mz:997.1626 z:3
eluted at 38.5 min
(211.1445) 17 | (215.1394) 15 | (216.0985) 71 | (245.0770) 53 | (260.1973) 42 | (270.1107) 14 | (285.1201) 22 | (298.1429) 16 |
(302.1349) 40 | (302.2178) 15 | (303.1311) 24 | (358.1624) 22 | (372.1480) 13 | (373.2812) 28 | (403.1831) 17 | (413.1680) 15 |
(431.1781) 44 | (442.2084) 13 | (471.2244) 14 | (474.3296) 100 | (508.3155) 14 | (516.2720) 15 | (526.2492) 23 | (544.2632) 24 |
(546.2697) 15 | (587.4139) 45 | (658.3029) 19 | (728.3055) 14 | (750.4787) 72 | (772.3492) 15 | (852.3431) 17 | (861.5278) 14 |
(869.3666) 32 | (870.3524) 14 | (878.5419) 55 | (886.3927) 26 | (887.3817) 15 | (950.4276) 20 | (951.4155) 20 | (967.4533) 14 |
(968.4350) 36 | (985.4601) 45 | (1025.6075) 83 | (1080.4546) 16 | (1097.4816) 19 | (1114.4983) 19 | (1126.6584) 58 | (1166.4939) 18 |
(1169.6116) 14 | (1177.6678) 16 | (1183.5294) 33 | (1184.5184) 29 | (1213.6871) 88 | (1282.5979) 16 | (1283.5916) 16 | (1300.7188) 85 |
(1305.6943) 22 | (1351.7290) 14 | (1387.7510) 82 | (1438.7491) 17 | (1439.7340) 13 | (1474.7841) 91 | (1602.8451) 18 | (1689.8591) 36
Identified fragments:
- int(IT), 215.1394
- int(SQ), 216.0985
- int(DE), 245.0770
- y2, 260.1973
- int(SQS-18), 285.1201
- b3, 302.1349
- int(SQS), 303.1311
- int(DEL), 358.1624
- y3, 373.2812
- a4, 403.1831
- b4-18, 413.1680
- b4, 431.1781
- int(NNNV), 442.2084
- int(ELNN), 471.2244
- y4, 474.3296
- b5-18, 526.2492
- b5, 544.2632
- y5, 587.4139
- b6, 658.3029
- y6, 750.4787
- b7, 772.3492
- b8-17, 869.3666
- y7, 878.5419
- b8, 886.3927
- b9-18, 967.4533
- b9-17, 968.4350
- b9, 985.4601
- y8, 1025.6075
- b10-17, 1097.4816
- b10, 1114.4983
- y9, 1126.6584
- b11-18, 1183.5294
- b11-17, 1184.5184
- y10, 1213.6871
- b12-18, 1282.5979
- b12-18 13C, 1283.5916
- y11, 1300.7188
- y12, 1387.7510
- y13, 1474.7841
- y14, 1602.8451
- y15, 1689.8591
Peptide candidates: {"SVDELNNNVESVSQSSSSTFQYITLLK": "firm"}
Modified residues: none | Molecular formula: C128H205N33O49 | Monoisotopic mass: 2988.4564 Da | Mass error: +3.2 ppm | Backbone bonds with an ion: 22 of 26 | Residues whose order the peaks leave open: S1-D3, S11-V12, L26-K27

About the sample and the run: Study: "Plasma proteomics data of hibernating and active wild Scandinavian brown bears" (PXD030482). The origin of the sample is Ursus arctos arctos. Recorded for this sample: material: blood plasma (EDTA); extract: 50K MWCO filter permeate. Peptides were generated by digestion with trypsin. The spectra come from Q Exactive HF, and fragmentation was by HCD.